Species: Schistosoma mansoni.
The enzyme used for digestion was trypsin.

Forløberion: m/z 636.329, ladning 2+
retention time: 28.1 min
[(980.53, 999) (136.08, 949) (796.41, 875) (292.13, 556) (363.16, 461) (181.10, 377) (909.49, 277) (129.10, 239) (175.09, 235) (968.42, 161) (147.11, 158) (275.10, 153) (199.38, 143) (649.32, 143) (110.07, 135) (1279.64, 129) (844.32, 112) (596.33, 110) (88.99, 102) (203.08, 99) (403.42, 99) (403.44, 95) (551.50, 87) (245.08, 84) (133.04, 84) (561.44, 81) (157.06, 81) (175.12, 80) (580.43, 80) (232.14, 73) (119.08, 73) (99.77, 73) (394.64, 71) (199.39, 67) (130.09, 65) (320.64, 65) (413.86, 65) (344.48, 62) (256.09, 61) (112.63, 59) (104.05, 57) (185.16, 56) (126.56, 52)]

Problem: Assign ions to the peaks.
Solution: 175.12 is y1; 232.14 is y2; 596.33 is y5; 796.41 is y7; 909.49 is y8; 980.53 is y9; 292.13 is b2; 363.16 is b3; 275.10 is b2-NH3; 110.07 is immonium H; 136.08 is immonium Y

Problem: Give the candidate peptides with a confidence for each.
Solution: YQAIAENLHGR [confident, 99%]

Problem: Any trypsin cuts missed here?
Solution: Zero.

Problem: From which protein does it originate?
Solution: Nesprin-1 (A0A5K4FED1), residues 1886 to 1896; number of other genes with the same peptide: 2.